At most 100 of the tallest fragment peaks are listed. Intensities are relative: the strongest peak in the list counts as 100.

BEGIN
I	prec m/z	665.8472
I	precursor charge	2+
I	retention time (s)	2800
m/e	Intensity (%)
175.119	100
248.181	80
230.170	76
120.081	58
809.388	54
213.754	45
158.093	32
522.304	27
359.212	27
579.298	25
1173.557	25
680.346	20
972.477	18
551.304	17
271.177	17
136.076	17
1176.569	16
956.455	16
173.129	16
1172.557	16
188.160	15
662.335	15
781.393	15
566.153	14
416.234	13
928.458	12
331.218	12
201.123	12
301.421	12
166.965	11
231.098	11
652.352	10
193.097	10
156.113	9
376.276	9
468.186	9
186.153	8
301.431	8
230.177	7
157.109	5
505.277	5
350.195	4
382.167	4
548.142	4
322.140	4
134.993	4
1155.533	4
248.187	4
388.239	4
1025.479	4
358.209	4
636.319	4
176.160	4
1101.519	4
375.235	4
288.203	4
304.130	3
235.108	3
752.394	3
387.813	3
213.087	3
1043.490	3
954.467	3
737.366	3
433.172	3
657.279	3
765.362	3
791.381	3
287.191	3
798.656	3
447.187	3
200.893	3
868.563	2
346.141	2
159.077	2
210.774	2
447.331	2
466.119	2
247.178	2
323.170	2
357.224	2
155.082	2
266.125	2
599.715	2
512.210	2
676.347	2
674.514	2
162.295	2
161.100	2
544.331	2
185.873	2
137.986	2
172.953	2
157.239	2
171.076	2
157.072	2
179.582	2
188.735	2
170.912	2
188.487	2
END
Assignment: (tmt)-EGYTEFSLR, probability 99%
Elemental formula: C57[13C]4H92N13[15N]O19 | Theoretical neutral mass: 1329.6768 Da | Precursor mass error: +2.3 ppm | Bonds covered: 8 of 8 | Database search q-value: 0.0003 | Measured neutral mass: 1329.680 Da
Fragment ions: 120.08: imm F | 136.08: imm Y | 157.11: y1-H2O | 158.09: y1-NH3 | 173.13: internal SL-CO | 175.12: y1 | 201.12: internal SL | 213.09: internal TE-H2O | 230.17: whole tag | 231.10: internal TE | 235.11: internal FS | 271.18: y2-NH3 | 288.20: y2 | 304.13: internal GYT-H2O | 322.14: internal GYT | 331.22: a1 | 357.22: y3-H2O | 358.21: y3-NH3 | 359.21: b1 | 375.24: y3 | 388.24: a2 | 416.23: b2 | 505.28: y4-NH3 | 522.30: y4 | 551.30: a3 | 579.30: b3 | 652.35: a4 | 662.34: b4-H2O | 680.35: b4 | 752.39: y6 | 781.39: a5 | 791.38: b5-H2O | 809.39: b5 | 928.46: a6 | 954.47: y8-H2O | 956.46: b6 | 972.48: y8 | 1025.48: b7-H2O | 1043.49: b7

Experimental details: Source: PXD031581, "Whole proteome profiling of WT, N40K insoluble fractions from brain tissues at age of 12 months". Taxon: Mus musculus. Conditions of this sample: run type: fraction series; material: hippocampus; time: 12 months of age; extract: RIPA-insoluble fraction (8 M urea, 2% SDS); tmt mix: wild type and N40K transgenic; fraction: 34. The digesting enzyme was trypsin. Peptides were fragmented with HCD and the spectra were recorded on Q Exactive HF.